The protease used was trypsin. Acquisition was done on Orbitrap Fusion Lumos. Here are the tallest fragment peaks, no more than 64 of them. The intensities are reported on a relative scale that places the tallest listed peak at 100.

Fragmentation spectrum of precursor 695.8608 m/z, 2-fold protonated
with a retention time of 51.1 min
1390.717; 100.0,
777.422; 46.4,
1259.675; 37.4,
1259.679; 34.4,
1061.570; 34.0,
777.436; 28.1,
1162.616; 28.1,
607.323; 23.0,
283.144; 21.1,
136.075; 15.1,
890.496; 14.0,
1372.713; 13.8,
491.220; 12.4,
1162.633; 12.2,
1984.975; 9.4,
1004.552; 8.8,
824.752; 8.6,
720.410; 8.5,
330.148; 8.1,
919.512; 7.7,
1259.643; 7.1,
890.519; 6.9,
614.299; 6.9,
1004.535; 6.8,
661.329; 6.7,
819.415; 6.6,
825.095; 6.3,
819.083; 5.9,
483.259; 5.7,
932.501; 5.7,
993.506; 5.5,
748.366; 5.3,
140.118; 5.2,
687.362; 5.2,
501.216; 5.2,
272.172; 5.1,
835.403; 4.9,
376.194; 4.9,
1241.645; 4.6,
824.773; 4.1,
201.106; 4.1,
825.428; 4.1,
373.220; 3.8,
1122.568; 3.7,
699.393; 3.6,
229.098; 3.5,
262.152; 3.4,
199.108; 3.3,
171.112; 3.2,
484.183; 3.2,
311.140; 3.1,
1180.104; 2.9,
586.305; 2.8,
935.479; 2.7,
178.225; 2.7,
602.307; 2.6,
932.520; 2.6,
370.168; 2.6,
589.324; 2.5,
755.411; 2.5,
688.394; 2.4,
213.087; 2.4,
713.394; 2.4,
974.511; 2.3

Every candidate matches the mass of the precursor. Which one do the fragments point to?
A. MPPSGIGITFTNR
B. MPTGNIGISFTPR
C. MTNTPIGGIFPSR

B, peptide MPTGNIGISFTPR. Matched b and y ions per candidate: 3 for A, 14 for B and 2 for C.

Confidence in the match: 0.99
Fragment assignments:
201.106	a2
229.098	b2
272.172	y2
330.148	b3
373.220	y3
483.259	internal-PTGNI
484.183	b5-17
501.216	b5
586.305	a6
607.323	y5
614.299	b6
720.410	y6
777.422	y7
890.519	y8
1004.552	y9
1061.570	y10
1162.616	y11
1241.645	y12-18
1259.675	y12
1390.717	p